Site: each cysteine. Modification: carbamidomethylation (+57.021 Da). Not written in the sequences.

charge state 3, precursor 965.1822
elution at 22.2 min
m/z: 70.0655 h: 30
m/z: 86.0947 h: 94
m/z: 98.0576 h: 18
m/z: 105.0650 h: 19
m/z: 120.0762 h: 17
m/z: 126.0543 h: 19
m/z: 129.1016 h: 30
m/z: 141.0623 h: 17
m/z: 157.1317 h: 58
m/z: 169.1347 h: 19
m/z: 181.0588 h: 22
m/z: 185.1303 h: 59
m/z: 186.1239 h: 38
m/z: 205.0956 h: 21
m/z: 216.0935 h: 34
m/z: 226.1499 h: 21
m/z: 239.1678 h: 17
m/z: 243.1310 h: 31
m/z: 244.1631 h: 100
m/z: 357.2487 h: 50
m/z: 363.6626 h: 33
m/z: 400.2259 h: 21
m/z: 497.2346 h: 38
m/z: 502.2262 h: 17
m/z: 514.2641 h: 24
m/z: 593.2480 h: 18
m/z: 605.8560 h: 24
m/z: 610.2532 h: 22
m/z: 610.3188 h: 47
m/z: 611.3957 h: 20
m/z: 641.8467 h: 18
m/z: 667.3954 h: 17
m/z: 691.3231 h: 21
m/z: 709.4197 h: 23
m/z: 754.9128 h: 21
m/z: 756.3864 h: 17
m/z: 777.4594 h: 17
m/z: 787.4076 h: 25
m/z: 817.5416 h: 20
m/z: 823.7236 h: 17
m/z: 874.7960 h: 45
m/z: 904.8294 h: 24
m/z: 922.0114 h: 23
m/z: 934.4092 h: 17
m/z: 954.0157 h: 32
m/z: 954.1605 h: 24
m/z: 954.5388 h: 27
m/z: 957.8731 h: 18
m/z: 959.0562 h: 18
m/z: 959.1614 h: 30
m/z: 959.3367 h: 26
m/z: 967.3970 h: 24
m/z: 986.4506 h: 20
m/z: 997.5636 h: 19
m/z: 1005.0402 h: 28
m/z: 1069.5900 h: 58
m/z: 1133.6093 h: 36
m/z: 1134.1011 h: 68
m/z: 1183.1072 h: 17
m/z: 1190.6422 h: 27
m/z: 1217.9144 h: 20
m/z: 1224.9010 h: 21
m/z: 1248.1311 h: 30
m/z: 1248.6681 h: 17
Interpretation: ALSQNLEETPVVFEDVTLHQ[Deamidated]ATILPK
Assignment confidence: medium
Neutral mass: 2892.525 Da
Identified fragments:
  70.0655 immonium P
  86.0947 immonium L/I
  129.1016 y1-H2O
  157.1317 a2
  185.1303 b2
  244.1631 y2
  357.2487 y3
  400.2259 b4
  497.2346 b5-NH3
  514.2641 b5
  610.3188 b6-NH3
  756.3864 b7
  874.7960 y23³⁺
  954.5388 y17²⁺
  959.1614 prec-H2O³⁺
  1005.0402 y18²⁺
  1069.5900 y19²⁺
  1134.1011 y20²⁺
  1190.6422 y21²⁺

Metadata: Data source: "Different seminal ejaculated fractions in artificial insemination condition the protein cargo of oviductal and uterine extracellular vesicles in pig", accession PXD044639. The material is from Sus scrofa domesticus. Sample conditions: strain: Large White x Landrace crossbred sows; time: day 6 after onset of estrus or insemination; method: Agilent 6550 Q-TOF, reversed-phase C18, positive ESI, auto MS/MS. Proteins were proteolysed with trypsin. Tandem mass spectra were obtained by CID.